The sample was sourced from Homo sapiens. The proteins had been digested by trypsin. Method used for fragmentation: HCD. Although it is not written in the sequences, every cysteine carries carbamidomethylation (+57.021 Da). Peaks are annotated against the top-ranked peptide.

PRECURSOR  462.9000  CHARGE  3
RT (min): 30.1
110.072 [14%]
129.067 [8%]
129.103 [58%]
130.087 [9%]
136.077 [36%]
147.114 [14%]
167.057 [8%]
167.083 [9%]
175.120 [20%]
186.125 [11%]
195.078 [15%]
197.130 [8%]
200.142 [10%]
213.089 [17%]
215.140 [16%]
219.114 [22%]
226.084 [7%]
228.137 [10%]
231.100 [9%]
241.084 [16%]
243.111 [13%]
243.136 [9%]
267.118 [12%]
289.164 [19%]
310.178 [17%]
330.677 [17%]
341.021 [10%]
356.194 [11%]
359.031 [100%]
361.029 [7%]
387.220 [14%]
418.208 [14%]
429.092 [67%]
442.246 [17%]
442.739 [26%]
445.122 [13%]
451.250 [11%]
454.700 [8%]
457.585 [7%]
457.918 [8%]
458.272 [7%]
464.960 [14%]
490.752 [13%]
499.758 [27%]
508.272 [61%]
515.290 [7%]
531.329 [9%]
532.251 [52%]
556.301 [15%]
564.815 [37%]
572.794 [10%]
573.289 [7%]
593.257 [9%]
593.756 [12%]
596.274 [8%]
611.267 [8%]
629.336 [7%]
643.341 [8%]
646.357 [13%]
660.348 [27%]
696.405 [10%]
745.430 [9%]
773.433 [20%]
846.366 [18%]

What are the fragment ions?
* 175.120 = y1 +R
* 289.164 = y2 +N
* 418.208 = y3 +E
* 532.251 = y4 +N
* 660.348 = y5 +K
* 330.677 = y5(2+)
* 773.433 = y6 +L
* 387.220 = y6(2+)
* 451.250 = y7(2+) +Q
* 508.272 = y8(2+) +N
* 564.815 = y9(2+) +L
* 629.336 = y10(2+) +E
* 442.246 = y7-18(2+)
* 442.739 = y7-17(2+)
* 499.758 = y8-17(2+)
* 556.301 = y9-17(2+)
* 241.084 = b2-18
* 596.274 = b5-18
* 231.100 = a2
* 356.194 = int. LNQ

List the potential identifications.
EELNQLKNENR
Reliability: 0.90

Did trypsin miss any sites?
The peptide has 1, after K7.

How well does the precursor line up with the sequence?
The computed m/z is 462.9039; the error is therefore -8.5 ppm.

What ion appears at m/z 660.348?
The ion observed at m/z 660.348 is y5. It represents the last 5 residues (KNENR), charge 1+.